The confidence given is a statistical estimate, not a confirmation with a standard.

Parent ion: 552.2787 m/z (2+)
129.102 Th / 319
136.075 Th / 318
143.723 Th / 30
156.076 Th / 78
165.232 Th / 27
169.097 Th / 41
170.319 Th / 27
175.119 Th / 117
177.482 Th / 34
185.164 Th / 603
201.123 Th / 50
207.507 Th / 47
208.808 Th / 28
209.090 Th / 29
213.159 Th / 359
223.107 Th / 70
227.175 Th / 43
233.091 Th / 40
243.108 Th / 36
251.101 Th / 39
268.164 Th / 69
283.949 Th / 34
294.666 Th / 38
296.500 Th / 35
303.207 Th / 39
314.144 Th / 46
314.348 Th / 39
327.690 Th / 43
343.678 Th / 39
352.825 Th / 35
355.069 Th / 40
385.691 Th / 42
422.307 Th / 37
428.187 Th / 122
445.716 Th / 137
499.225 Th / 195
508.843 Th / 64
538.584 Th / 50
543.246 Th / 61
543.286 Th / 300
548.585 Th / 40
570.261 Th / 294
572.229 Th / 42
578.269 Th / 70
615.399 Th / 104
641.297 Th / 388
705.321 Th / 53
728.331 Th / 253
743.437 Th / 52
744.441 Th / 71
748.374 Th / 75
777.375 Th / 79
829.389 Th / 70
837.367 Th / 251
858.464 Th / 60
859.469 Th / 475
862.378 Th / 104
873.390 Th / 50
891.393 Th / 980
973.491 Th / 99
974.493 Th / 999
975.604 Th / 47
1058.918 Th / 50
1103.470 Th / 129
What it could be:
#1 LVYSAAANASH - 99%
Formula: C48H74N14O16
Theoretical neutral mass: 1102.5407 Da
Share of listed intensity explained: 45%
Cleavages seen: 9 of 10
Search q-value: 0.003
Source protein: Large ribosomal subunit protein uL22c (rpl22, P56795)
Protein positions: 60-70
Peptide ends: one end was not made by the enzyme
Order not shown by the fragments: L1-V2
Peak assignments: y1 = 156.08, y2 = 243.11, y3 = 314.14, y4 = 428.19, y5 = 499.23, y6 = 570.26, y7 = 641.30, y8 = 728.33, y9 = 891.39, b2 = 213.16, y9-18 = 873.39, a2 = 185.16, internal YS-28 = 223.11, internal YS-18 = 233.09, internal YS = 251.10, Imm-Y = 136.08

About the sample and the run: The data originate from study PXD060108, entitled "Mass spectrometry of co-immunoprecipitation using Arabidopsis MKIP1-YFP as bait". Sampled organism(s): Arabidopsis thaliana. Sample details: strain: Col-0; extract: anti-YFP co-immunoprecipitate. The proteins had been digested by trypsin. The data come from Q Exactive. Fragment m/z values are singly charged equivalents where a charge could be assigned, and as recorded otherwise.